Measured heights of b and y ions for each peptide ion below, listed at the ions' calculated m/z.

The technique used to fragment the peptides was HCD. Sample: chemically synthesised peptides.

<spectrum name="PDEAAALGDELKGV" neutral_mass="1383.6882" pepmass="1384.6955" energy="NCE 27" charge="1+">
<m_z>303.20 342.13 413.17 484.20 545.33 555.24 668.33 717.38 725.35 830.46 840.37 901.50 969.42 972.54 1043.57 1082.50 1172.62 1210.59 1267.62</m_z>
<height>26 20 21 32 13 62 53 71 14 58 57 58 85 35 20 70 46 100 49</height>
<ion>"y3" "b3" "b4" "b5" "y5" "b6" "b7" "y7" "b8" "y8" "b9" "y9" "b10" "y10" "y11" "b11" "y12" "b12" "b13"</ion>
</spectrum>

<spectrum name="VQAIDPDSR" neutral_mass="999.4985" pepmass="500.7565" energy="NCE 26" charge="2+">
<m_z>228.13 262.15 299.17 412.26 451.22 474.23 527.28 589.26 702.34 773.38 901.44</m_z>
<height>54 18 24 3 7 42 3 21 22 100 2</height>
<ion>"b2" "y2" "b3" "b4" "y8^2" "y4" "b5" "y5" "y6" "y7" "y8"</ion>
</spectrum>

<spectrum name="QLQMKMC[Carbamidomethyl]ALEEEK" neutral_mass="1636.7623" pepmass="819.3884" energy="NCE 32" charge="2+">
<m_z>147.11 242.15 276.16 370.21 405.20 501.25 534.24 569.27 634.79 647.32 698.82 718.36 755.36 760.38 878.39 920.42 1009.43 1137.53 1268.57 1362.62 1396.63</m_z>
<height>57 59 64 64 43 14 41 22 7 32 15 32 17 9 62 5 100 72 62 7 40</height>
<ion>"y1" "b2" "y2" "b3" "y3" "b4" "y4" "y9^2" "y10^2" "y5" "y11^2" "y6" "y12^2" "b6" "y7" "b7" "y8" "y9" "y10" "b11" "y11"</ion>
</spectrum>

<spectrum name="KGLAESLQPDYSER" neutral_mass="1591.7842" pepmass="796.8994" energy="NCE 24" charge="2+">
<m_z>499.29 554.26 699.40 766.34 827.46 894.40 1007.48 1039.54 1094.51 1223.55</m_z>
<height>17 50 17 100 50 33 17 33 33 17</height>
<ion>"b5" "y4" "b7" "y6" "b8" "y7" "y8" "b10" "y9" "y10"</ion>
</spectrum>

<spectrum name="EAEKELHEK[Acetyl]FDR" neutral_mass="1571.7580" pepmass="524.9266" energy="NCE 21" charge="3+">
<m_z>175.12 201.09 419.21 437.21 458.22 493.76 558.28 587.27 607.32 622.33 686.85 699.83 736.36</m_z>
<height>17 8 24 21 19 100 16 34 12 37 57 33 28</height>
<ion>"y1" "b2" "b7^2" "y3" "b4" "y7^2" "y8^2" "b5" "y4" "y9^2" "y10^2" "b11^2" "y5"</ion>
</spectrum>

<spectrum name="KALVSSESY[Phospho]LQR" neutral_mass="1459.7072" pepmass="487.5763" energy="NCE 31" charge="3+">
<m_z>175.12 200.14 208.63 303.18 313.22 373.67 412.29 416.26 499.32 586.36 659.29 715.40 746.32 802.43 875.37 962.40 1045.46</m_z>
<height>32 3 2 41 9 24 30 48 16 19 46 18 100 7 3 2 8</height>
<ion>"y1" "b2" "y3^2" "y2" "b3" "y5^2" "b4" "y3" "b5" "b6" "y4" "b7" "y5" "b8" "y6" "y7" "b9"</ion>
</spectrum>

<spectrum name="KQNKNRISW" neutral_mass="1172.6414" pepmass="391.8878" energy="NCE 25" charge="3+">
<m_z>205.10 292.13 371.20 385.23 441.77 459.25 485.28 499.30 523.28 561.31 675.36</m_z>
<height>76 47 53 24 18 35 100 6 65 18 41</height>
<ion>"y1" "y2" "b3" "b6^2" "b7^2" "y7^2" "b8^2" "b4" "y8^2" "y4" "y5"</ion>
</spectrum>

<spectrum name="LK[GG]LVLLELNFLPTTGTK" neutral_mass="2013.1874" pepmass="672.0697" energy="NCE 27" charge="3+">
<m_z>147.11 302.67 305.18 356.23 359.21 397.78 406.23 462.30 469.31 507.28 518.84 546.31 568.38 575.86 604.33 649.40 681.47 717.41 794.55 864.48 923.59 978.53 1036.68 1091.61 1150.72 1220.65 1297.79 1410.87</m_z>
<height>3 10 3 5 3 4 4 11 3 2 9 1 8 6 100 14 20 33 19 29 49 31 9 6 11 3 4 2</height>
<ion>"y1" "y6^2" "y3" "b2" "y7^2" "b6^2" "y4" "b7^2" "b3" "y5" "b8^2" "y10^2" "b4" "b9^2" "y6" "b10^2" "b5" "y7" "b6" "y8" "b7" "y9" "b8" "y10" "b9" "y11" "b10" "b11"</ion>
</spectrum>

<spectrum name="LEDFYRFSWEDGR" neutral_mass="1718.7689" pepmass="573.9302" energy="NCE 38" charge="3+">
<m_z>175.12 232.14 243.13 347.17 358.16 476.21 526.75 608.28 662.29 681.81 739.33 749.32 803.85 896.39</m_z>
<height>8 100 15 14 4 7 3 9 9 45 51 13 34 19</height>
<ion>"y1" "y2" "b2" "y3" "b3" "y4" "y8^2" "y9^2" "y5" "y10^2" "y11^2" "y6" "y12^2" "y7"</ion>
</spectrum>